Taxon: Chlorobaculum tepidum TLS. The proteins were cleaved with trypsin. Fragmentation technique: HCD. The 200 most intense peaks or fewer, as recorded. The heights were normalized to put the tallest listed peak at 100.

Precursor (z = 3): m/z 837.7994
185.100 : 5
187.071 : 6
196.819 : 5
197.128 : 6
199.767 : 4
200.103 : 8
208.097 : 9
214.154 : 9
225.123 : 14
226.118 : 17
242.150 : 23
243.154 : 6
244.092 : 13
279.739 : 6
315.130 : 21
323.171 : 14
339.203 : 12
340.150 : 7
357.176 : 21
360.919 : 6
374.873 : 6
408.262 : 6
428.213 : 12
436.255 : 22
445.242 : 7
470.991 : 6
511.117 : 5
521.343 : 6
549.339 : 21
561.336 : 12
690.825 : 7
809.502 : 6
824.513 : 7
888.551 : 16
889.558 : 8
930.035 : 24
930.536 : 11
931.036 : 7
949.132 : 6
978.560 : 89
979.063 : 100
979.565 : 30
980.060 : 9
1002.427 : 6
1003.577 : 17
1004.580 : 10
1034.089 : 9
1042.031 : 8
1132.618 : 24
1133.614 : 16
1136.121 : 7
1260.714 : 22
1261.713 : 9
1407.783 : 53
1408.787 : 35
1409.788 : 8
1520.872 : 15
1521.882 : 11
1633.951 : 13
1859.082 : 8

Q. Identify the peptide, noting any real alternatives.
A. LQDAQPPQLIFKEDTIISSVLR
ID confidence: 99%

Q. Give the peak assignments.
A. DA internal 187.071, AQ internal 200.103, a2 214.154, b2-NH3 225.123, QP internal 226.118, b2 242.150, b2 M+1 243.154, QD internal 244.092, QDA internal 315.130, QPP internal 323.171, PQL internal 339.203, b3-NH3 340.150, b3 357.176, b4 428.213, PPQL internal 436.255, PPQLI internal 549.339, y5 561.336, y8 888.551, y8 M+1 889.558, y16 2+ 930.035, y16 2+ M+1 930.536, y16 2+ M+2 931.036, y17 2+ 978.560, y17 2+ M+1 979.063, y17 2+ M+2 979.565, y17 2+ M+3 980.060, y9 1003.577, y9 M+1 1004.580, y10 1132.618, y10 M+1 1133.614, y11 1260.714, y11 M+1 1261.713, y12 1407.783, y12 M+1 1408.787, y12 M+2 1409.788, y13 1520.872, y13 M+1 1521.882, y14 1633.951